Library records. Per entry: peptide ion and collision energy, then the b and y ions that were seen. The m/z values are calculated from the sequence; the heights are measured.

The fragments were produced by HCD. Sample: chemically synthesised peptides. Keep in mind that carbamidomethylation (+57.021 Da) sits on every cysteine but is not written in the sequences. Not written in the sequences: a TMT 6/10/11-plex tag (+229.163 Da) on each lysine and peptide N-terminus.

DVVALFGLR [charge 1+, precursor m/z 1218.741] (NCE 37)
175.119 = 16 y1+ | 345.197 = 26 b1+ | 444.266 = 37 b2+ | 492.293 = 8 y4+ | 543.334 = 51 b3+ |
605.377 = 4 y5+ | 614.371 = 91 b4+ | 676.414 = 6 y6+ | 727.455 = 54 b5+ | 775.482 = 5 y7+ |
874.551 = 100 y8+ | 931.545 = 24 b7+ | 1044.629 = 13 b8+

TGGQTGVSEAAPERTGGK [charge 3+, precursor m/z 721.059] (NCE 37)
331.218 = 33 b1+ | 374.237 = 51 y5++ | 376.276 = 8 y1+ | 388.239 = 9 b2+ | 433.297 = 7 y2+ |
445.261 = 10 b3+ | 487.285 = 24 y7++ | 490.319 = 24 y3+ | 522.804 = 15 y8++ | 558.322 = 100 y9++ |
573.319 = 25 b4+ | 591.366 = 35 y4+ | 622.843 = 6 y10++ | 666.359 = 15 y11++ | 674.367 = 16 b5+ |
715.894 = 6 y12++ | 731.389 = 31 b6+ | 744.404 = 19 y13++ | 747.467 = 4 y5+ | 785.905 = 12 b14++ |
794.928 = 16 y14++ | 830.457 = 21 b7+ | 836.429 = 2 b15++ | 858.958 = 4 y15++ | 887.468 = 11 y16++ |
915.979 = 29 y17++ | 917.489 = 7 b8+ | 973.563 = 11 y7+ | 1044.600 = 6 y8+ | 1046.532 = 21 b9+ |
1115.637 = 4 y9+ | 1117.569 = 12 b10+ | 1188.606 = 15 b11+ | 1331.712 = 6 y11+ | 1414.701 = 2 b13+

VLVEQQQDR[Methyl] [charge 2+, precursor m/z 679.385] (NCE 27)
189.135 = 100 y1+ | 304.162 = 4 y2+ | 329.239 = 71 b1+ | 432.220 = 4 y3+ | 442.323 = 31 b2+ |
541.391 = 31 b3+ | 560.279 = 5 y4+ | 670.434 = 23 b4+ | 688.337 = 22 y5+ | 798.492 = 10 b5+ |
817.380 = 16 y6+ | 916.448 = 17 y7+ | 1029.532 = 32 y8+ | 1054.609 = 3 b7+ | 1169.636 = 36 b8+

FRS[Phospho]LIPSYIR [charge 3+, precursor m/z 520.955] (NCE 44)
175.119 = 66 y1+ | 267.173 = 49 b2++ | 288.203 = 4 y2+ | 318.179 = 9 y5++ | 350.673 = 28 b3++ |
377.239 = 12 b1+ | 407.215 = 3 b4++ | 451.266 = 8 y3+ | 463.757 = 4 b5++ | 533.340 = 3 b2+ |
538.298 = 24 y4+ | 635.351 = 100 y5+ | 748.435 = 9 y6+ | 861.519 = 9 y7+

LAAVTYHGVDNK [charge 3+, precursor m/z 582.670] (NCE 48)
343.254 = 32 b1+ | 376.276 = 16 y1+ | 414.291 = 55 b2+ | 449.751 = 2 y6++ | 485.328 = 100 b3+ |
490.319 = 28 y2+ | 584.397 = 54 b4+ | 605.346 = 13 y3+ | 685.445 = 35 b5+ | 704.414 = 4 y4+ |
761.435 = 15 y5+ | 848.508 = 4 b6+ | 898.494 = 2 y6+

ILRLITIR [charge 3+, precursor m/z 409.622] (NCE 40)
175.119 = 100 y1+ | 288.203 = 14 y2+ | 306.723 = 50 b3++ | 343.254 = 73 b1+ | 363.265 = 13 b4++ |
386.264 = 3 y6++ | 389.251 = 52 y3+ | 419.807 = 13 b5++ | 442.806 = 13 y7++ | 456.338 = 62 b2+ |
470.331 = 10 b6++ | 502.335 = 38 y4+ | 612.439 = 1 b3+ | 615.419 = 35 y5+ | 725.523 = 2 b4+

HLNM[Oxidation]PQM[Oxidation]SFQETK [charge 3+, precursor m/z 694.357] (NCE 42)
184.118 = 1 b1++ | 239.165 = 2 y2++ | 240.660 = 4 b2++ | 297.682 = 94 b3++ | 367.229 = 76 b1+ |
371.199 = 74 b4++ | 376.276 = 60 y1+ | 419.726 = 10 b5++ | 477.323 = 83 y2+ | 480.313 = 43 b2+ |
483.755 = 13 b6++ | 557.273 = 2 b7++ | 594.356 = 100 b3+ | 606.366 = 52 y3+ | 734.425 = 33 y4+ |
741.392 = 38 b4+ | 881.493 = 13 y5+ | 966.503 = 3 b6+ | 968.525 = 12 y6+

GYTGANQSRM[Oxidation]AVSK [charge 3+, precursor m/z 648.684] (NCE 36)
287.192 = 18 b1+ | 376.276 = 39 y1+ | 450.255 = 29 b2+ | 463.308 = 100 y2+ | 551.303 = 21 b3+ |
562.376 = 54 y3+ | 582.802 = 43 b9++ | 608.324 = 32 b4+ | 633.413 = 54 y4+ | 656.319 = 7 b10++ |
679.361 = 43 b5+ | 697.375 = 7 y11++ | 747.898 = 11 y12++ | 780.449 = 14 y5+ | 793.404 = 43 b6+ |
921.463 = 21 b7+ | 1008.495 = 11 b8+